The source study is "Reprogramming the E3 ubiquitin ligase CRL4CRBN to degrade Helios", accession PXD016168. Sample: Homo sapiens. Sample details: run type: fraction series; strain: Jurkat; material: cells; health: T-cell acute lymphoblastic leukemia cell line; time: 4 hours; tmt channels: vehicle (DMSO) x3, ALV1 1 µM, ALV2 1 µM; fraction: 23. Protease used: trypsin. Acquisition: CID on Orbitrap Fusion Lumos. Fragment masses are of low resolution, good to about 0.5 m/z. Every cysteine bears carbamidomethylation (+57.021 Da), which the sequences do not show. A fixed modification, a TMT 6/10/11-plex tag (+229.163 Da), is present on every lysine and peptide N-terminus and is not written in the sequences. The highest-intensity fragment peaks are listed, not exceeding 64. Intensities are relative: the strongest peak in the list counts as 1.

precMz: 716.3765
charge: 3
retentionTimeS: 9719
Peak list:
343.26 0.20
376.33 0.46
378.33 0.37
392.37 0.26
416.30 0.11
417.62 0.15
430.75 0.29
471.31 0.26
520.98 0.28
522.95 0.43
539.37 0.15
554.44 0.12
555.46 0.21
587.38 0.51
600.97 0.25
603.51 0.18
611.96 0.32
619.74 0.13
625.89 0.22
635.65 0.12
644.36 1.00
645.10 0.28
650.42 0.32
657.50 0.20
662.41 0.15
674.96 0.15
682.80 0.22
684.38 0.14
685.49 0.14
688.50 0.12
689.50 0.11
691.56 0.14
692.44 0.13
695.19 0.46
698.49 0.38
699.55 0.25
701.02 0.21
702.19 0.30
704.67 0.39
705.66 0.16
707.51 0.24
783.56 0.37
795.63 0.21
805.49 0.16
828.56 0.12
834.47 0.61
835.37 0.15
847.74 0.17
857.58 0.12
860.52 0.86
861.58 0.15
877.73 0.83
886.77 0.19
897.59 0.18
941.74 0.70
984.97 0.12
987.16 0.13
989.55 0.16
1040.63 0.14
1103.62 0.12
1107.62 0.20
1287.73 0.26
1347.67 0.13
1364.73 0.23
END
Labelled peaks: b1 = 343.26, y3 = 416.30, y7²⁺ = 430.75, b7²⁺ = 522.95, b3 = 587.38, y10²⁺ = 625.89, b9²⁺ = 644.36, y5 = 650.42, y11²⁺ = 682.80, b5 = 783.56, b13-H2O²⁺ = 857.58, y7 = 860.52, y7 M+1 = 861.58, b6 = 897.59, b15²⁺ = 987.16, y8 = 989.55, y9 = 1103.62, b9 = 1287.73, y11-NH3 = 1347.67, y11 = 1364.73
Matches:
#1 IPM(+15.99)PVNFNEPLSM(+15.99)LQR, 0.99
Modified residues: oxidation on M3 and oxidation on M13 | Molecular formula: C92[13C]4H156N23[15N]O27S2 | Calculated mass: 2146.1118 Da | Mass error: -1.9 ppm | Explained intensity: 36% | Bond coverage: 10 of 15 | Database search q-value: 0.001 | Precursor neutral mass: 2146.108 Da